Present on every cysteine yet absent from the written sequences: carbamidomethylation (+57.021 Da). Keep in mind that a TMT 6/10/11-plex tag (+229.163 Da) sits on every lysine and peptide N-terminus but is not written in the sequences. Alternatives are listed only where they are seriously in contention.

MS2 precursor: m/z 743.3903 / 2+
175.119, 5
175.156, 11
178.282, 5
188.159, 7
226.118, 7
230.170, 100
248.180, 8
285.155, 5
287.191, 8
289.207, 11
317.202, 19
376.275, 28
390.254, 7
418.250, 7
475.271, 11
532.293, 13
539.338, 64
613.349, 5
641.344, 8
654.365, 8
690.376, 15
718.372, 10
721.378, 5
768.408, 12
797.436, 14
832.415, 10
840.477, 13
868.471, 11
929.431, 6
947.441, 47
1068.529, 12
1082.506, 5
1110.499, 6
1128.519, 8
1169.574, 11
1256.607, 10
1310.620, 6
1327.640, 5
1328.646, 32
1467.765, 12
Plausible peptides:
- STGGWNDYK (0.99)
Elemental formula: C61[13C]8H102N14[15N]2O20
Monoisotopic mass: 1484.7665 Da
Precursor mass error: -0.3 ppm
Bonds covered: 8 of 8
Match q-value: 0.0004
Source protein: Trinucleotide repeat-containing gene 6B protein (Tnrc6b, Q8BKI2)
Position in protein: 731-739
Species: Mus musculus
Neutral mass: 1484.766 Da
Fragment assignments: whole tag 230.170, y2 539.338, b7 947.441, y1 376.275, b1 317.202, a5 690.376, b4 532.293, y7 1068.529, y4 768.408, b3 475.271, a1 289.207, y8 1169.574, b6 832.415, b5 718.372, y3 654.365, a2 390.254, b2 418.250, b7-H2O 929.431, b8 1110.499, a8 1082.506

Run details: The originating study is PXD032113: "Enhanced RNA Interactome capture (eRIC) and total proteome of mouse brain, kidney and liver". The sample under study is from Mus musculus. Ex vivo enhanced RNA interactome capture (eRIC) was used to define the RNA-bound proteomes of mouse brain, kidney and liver, comparing UV-crosslinked organ cryosections with non-crosslinked controls and with the total proteome input. Sample conditions: strain: C57BL/6J; genotype: wild type. Protease: trypsin. Instrument: Orbitrap Fusion Lumos.